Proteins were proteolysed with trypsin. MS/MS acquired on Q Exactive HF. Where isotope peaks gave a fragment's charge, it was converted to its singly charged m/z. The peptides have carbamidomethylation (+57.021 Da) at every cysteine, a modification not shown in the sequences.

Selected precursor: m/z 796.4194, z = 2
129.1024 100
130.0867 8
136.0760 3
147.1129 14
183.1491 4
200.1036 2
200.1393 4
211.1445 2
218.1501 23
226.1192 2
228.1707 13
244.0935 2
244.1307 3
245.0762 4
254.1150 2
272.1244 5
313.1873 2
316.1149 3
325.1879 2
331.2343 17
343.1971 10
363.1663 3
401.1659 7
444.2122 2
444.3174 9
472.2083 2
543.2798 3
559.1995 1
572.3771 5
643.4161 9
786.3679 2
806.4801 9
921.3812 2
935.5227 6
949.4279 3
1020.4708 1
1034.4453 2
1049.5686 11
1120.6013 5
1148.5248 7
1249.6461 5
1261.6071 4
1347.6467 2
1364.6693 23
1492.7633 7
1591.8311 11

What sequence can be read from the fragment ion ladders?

Precursor m/z 796.4194, charge 2+, neutral mass 1590.824 Da.

y series from the C-terminal end, starting value H2O + H+ (19.018):
y1 147.1129: +128.0951 = K
y2 218.1501: +71.0372 = A
y3 331.2343: +113.0842 = L/I
y4 444.3174: +113.0831 = L/I
y5 572.3771: +128.0597 = Q
y6 643.4161: +71.0390 = A
y7 806.4801: +163.0640 = Y
y8 935.5227: +129.0426 = E
y9 1049.5686: +114.0459 = N
y10 1120.6013: +71.0327 = A
y11 1249.6461: +129.0448 = E
y12 1364.6693: +115.0232 = D
y13 1492.7633: +128.0940 = K
From the last y ion up to MH+: 99.07 = V

In the b series, reading runs from the N-terminus and begins at a proton (1.007):
b2 228.1707: +227.1634 = a mass that would fit K + V
b3 343.1971: +115.0264 = D
b5 543.2798: +200.0827 = a mass that would fit A + E
b7 786.3679: +243.0881 = a mass that would fit D + Q, or E + N, or G + W
b8 949.4279: +163.0600 = Y
b9 1020.4708: +71.0429 = A
b10 1148.5248: +128.0540 = Q
b11 1261.6071: +113.0823 = L/I
Taking water and the last b ion from MH+ leaves 312.21 = a gap consistent with R + R

Spectrum assigned to VKDEANEYAQILAK (calc. 1590.825 Da). Caveat: nothing in these steps tells L from I.

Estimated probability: 99%
Fragment assignments: 147.1129 y1 +K; 218.1501 y2 +A; 331.2343 y3 +L; 444.3174 y4 +I; 572.3771 y5 +Q; 643.4161 y6 +A; 806.4801 y7 +Y; 935.5227 y8 +E; 1049.5686 y9 +N; 1120.6013 y10 +A; 1249.6461 y11 +E; 1364.6693 y12 +D; 1492.7633 y13 +K; 228.1707 b2 +VK; 343.1971 b3 +D; 543.2798 b5 +EA; 786.3679 b7 +NE; 949.4279 b8 +Y; 1020.4708 b9 +A; 1148.5248 b10 +Q; 1261.6071 b11 +I; 129.1024 y1-H2O; 130.0867 y1-NH3; 200.1393 y2-H2O; 1347.6467 y12-NH3; 211.1445 b2-NH3; 325.1879 b3-H2O; 1591.8311 p; 200.1036 int AQ; 244.0935 int NE; 244.1307 int KD; 245.0762 int DE; 313.1873 int AQI; 316.1149 int DEA; 363.1663 int YAQ; 444.2122 int KDEA; 136.0760 Y immonium